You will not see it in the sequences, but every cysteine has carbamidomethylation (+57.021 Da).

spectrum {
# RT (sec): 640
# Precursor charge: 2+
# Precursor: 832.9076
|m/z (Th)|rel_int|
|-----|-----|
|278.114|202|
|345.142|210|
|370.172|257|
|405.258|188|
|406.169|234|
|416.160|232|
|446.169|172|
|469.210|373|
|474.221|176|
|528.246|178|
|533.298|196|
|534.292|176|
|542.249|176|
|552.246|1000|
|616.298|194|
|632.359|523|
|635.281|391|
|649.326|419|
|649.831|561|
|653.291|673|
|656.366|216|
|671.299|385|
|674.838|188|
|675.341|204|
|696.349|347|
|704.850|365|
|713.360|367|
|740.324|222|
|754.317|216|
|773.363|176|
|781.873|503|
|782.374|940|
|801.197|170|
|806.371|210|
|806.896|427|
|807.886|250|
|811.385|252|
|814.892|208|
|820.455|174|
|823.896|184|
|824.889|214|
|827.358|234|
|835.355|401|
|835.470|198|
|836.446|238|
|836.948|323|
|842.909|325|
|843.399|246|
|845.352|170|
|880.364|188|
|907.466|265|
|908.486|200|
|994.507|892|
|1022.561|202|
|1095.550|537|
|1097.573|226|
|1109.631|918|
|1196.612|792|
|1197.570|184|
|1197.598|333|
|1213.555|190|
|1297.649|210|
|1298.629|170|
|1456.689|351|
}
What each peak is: y4 at 533.298 | y5 +V at 632.359 | y7 +ST at 820.455 | y8 +S at 907.466 | y9 +S at 994.507 | y10 +T at 1095.550 | y11 +T at 1196.612 | y12 +T at 1297.649 | y12(2+) at 649.326 | y13(2+) +Q at 713.360 | b4 at 469.210 | b6 +TT at 671.299 | b8 +SS at 845.352 | y13-17(2+) at 704.850 | b5-18 at 552.246 | b6-18 at 653.291 | b7-18 at 740.324 | b8-18 at 827.358 | precursor-18(2+) at 823.896 | y12(2+) M+1 at 649.831
Suggested sequence: (-17.03)-QQQTTTSSSTVEKEK [0.99]
Elemental formula: C67H113N19O30
Calculated mass: 1663.7901 Da
Bond coverage: 9 of 14
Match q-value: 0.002
Precursor neutral mass: 1663.801 Da

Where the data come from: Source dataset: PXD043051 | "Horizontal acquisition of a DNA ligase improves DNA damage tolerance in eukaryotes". organism=Adineta vaga. Sample details: material: whole animal soluble protein extract. Cleavage enzyme: trypsin. MS used: timsTOF Pro.